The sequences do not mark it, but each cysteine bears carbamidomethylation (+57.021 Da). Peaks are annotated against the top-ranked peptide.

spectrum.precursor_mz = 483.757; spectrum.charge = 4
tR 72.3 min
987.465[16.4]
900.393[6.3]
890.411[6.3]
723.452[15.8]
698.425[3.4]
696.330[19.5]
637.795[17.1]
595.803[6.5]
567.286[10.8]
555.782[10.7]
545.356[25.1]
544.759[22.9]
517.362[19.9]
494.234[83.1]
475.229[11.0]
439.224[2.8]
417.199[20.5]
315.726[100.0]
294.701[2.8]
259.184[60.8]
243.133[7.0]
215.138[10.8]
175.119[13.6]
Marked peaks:
y1	175.12
y6^2+	417.20
y3	439.22
y8^2+	494.23
a4	517.36
y9^2+	544.76
b4	545.36
y4	567.29
y11^2+	637.80
y5	696.33
y7	890.41
y8	987.47
Ranked matches: {"RKFIIADTPGHEQYTR": "99%"}
Modifications: none | Molecular formula: C86H134N26O25 | Monoisotopic mass: 1931.0013 Da | Intensity explained: 52% | Backbone bonds with an ion: 10 of 15 | Protein match: Sulfate adenylyltransferase subunit 1 (cysNC, Q88NA8) | Residues: 104-119 | Order not fixed by the main ion series: R1-I4, A6-D7, Y14-T15

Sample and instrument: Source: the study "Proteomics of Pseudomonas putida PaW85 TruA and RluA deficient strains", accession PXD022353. Species of origin: Pseudomonas putida KT2440. The sample: strain: PaW85 (KT2440 isogenic); material: whole cells; genotype: wild type; medium: M9 glucose + casamino acids; time: mid-log phase. The sample was digested using trypsin. Measurements were performed with LTQ Orbitrap XL as the instrument.